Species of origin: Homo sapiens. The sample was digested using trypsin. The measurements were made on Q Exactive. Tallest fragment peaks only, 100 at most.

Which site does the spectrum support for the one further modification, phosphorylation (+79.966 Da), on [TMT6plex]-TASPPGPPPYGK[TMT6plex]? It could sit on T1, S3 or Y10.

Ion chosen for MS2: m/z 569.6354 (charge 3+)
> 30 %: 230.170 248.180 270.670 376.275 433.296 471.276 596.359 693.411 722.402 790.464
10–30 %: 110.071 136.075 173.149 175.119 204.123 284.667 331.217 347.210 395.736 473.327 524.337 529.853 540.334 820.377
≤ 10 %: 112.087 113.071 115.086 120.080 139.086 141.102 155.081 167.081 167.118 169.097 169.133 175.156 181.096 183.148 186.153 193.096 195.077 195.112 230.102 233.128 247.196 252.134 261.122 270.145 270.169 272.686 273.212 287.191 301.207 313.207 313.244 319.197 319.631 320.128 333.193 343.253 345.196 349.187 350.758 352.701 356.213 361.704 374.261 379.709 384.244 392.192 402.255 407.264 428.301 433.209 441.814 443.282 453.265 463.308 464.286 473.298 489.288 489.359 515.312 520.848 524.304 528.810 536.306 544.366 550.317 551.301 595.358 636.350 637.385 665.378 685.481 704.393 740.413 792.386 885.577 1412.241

Ion evidence (b1 at 331.217 and b2 at 402.255) fits S3, not T1. S3, not Y10, is consistent with y3 at 596.359, y4 at 693.411 and y5 at 790.464. [TMT6plex]-TAS[Phospho]PPGPPPYGK[TMT6plex], modified at S3.

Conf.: 0.99
Ions assigned: {"Imm-Y": 136.075, "PG internal": 155.081, "PP-CO internal": 167.118, "PP internal": 195.112, "whole tag": 230.170, "PY-CO internal": 233.128, "PPG internal": 252.134, "PY internal": 261.122, "b1": 331.217, "y4++": 347.210, "PPGP internal": 349.187, "a2": 374.261, "y1": 376.275, "b2-H2O": 384.244, "y5++": 395.736, "b2": 402.255, "y2": 433.296, "b3-H3PO4": 471.276, "y3": 596.359, "b5-H3PO4": 665.378, "y4": 693.411, "b6-H3PO4": 722.402, "y5": 790.464, "a6": 792.386, "b6": 820.377}